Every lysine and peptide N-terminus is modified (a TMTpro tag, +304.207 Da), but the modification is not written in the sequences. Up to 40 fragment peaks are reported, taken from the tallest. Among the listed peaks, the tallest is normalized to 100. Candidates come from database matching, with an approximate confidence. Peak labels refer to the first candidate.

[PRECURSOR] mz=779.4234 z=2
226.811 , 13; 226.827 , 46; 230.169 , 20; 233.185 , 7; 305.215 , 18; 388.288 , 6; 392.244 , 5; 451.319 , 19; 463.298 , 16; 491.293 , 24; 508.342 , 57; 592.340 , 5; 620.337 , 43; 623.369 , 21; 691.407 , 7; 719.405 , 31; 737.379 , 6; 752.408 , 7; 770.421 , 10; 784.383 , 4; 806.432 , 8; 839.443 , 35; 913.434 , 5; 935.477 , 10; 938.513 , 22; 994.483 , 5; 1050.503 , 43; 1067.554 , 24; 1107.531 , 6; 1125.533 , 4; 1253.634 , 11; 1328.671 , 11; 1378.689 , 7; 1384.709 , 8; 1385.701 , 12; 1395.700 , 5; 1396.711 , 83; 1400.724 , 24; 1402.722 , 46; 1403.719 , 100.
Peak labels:
- 305.215: cleaved tag
- 451.319: y1
- 463.298: a1
- 491.293: b1
- 508.342: y2
- 592.340: a2
- 620.337: b2
- 623.369: y3
- 691.407: a3
- 719.405: b3
- 752.408: y4
- 770.421: p-H2O++
- 806.432: b4
- 839.443: y5
- 935.477: b5
- 938.513: y6
- 1050.503: b6
- 1067.554: y7
- 1107.531: b7
Rank 1: WEVSEDGK (secure)
PTMs: only the fixed ones | Share of listed intensity explained: 49% | Bond coverage: 7 of 7 | Measured neutral mass: 1556.832 Da | Residues the ladder does not order: none

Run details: Digestion enzyme: trypsin. Data acquired on Orbitrap Fusion Lumos.